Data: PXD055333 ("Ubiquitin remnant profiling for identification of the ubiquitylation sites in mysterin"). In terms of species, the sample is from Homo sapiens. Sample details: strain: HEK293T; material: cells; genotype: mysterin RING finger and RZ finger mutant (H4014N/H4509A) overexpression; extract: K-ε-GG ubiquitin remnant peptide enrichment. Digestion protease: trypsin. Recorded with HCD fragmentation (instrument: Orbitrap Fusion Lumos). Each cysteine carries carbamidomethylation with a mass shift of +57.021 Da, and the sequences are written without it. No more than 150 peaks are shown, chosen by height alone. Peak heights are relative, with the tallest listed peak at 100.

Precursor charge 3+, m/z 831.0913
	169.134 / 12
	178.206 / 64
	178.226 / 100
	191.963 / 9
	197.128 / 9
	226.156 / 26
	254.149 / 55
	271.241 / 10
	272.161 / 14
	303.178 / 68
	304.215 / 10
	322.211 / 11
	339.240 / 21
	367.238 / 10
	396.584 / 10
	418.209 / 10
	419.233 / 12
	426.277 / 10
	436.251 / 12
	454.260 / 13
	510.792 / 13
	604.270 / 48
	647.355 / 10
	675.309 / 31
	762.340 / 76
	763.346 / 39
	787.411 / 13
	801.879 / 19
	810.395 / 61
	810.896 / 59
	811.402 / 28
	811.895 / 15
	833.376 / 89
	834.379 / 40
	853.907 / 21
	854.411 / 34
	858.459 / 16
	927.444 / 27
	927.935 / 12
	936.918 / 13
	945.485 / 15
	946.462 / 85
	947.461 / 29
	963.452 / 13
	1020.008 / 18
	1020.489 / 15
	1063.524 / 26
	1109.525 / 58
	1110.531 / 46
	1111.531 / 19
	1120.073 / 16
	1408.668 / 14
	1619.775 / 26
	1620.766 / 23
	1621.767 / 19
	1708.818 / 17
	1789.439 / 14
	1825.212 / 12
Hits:
#1 GPVLSLAFSPNGK[GG]YLASAGEDQR | high
PTMs: a diglycine remnant of ubiquitin on K13 | Chemical formula: C109H171N31O36 | Precursor error: +0.7 ppm | Bonds covered: 15 of 22 | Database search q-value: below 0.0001 | Precursor neutral mass: 2490.252 Da | Order taken from the database: G1-V3, L6-A7, P10-N11, G12-K13, G19-E20, Q22-R23
Explained peaks: y2 (303.18); y3 (418.21); y5 (604.27); y6 (675.31); y7 (762.34); y8 (833.38); y9 (946.46); y10 (1109.53); y12 (1408.67); y14 (1619.78); y14^2+ (810.40); y15^2+ (853.91); y16^2+ (927.44); b3 (254.15); b4 (367.24); b5 (454.26); y14-17^2+ (801.88); b5-18 (436.25); a3 (226.16); a4 (339.24); internal PV-28 (169.13); internal PV (197.13); internal SLA (272.16); internal SLAF (419.23); internal PNGK[GG]YL (787.41); y7 isotope (763.35); y14^2+ isotope (810.90); y14^2+ 2nd isotope (811.40); y8 isotope (834.38); y15^2+ isotope (854.41); y9 isotope (947.46); y10 isotope (1110.53); y10 2nd isotope (1111.53); y14 isotope (1620.77); y14 2nd isotope (1621.77)